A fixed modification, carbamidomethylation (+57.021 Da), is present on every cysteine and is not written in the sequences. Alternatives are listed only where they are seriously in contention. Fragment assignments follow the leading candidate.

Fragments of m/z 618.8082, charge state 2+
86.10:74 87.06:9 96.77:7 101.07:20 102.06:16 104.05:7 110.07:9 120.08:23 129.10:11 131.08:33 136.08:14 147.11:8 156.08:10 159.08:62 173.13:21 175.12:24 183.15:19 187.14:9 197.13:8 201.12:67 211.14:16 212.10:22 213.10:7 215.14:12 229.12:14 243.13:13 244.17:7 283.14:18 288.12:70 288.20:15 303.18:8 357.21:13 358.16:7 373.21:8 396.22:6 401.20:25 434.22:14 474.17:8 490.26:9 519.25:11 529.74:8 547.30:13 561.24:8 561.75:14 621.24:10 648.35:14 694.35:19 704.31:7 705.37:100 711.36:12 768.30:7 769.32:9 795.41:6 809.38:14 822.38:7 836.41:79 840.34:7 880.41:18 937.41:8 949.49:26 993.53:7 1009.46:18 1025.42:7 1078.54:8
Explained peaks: 175.12 y1; 303.18 y2; 434.22 y3; 547.30 y4; 648.35 y5; 705.37 y6; 836.41 y7; 949.49 y8; 1078.54 y9; 159.08 b2; 288.12 b3; 401.20 b4; 131.08 a2; 373.21 a4; 187.14 internal-TL-CO; 197.13 internal-TL-H2O; 215.14 internal-TL; 243.13 internal-EL; 86.10 immonium L/I; 101.07 immonium Q; 102.06 immonium E; 104.05 immonium M
Assignment: SAELMGTLMQR
Posterior probability: 0.99
Modifications: none
Elemental formula: C50H89N15O17S2
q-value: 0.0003
Observed mass: 1235.602 Da
Order taken from the database: S1-A2

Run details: Conditions of this sample: organism: Synechococcus; treatment: cyanophage infection. The proteins were cleaved with trypsin. Spectra from Q Exactive, fragmentation method HCD.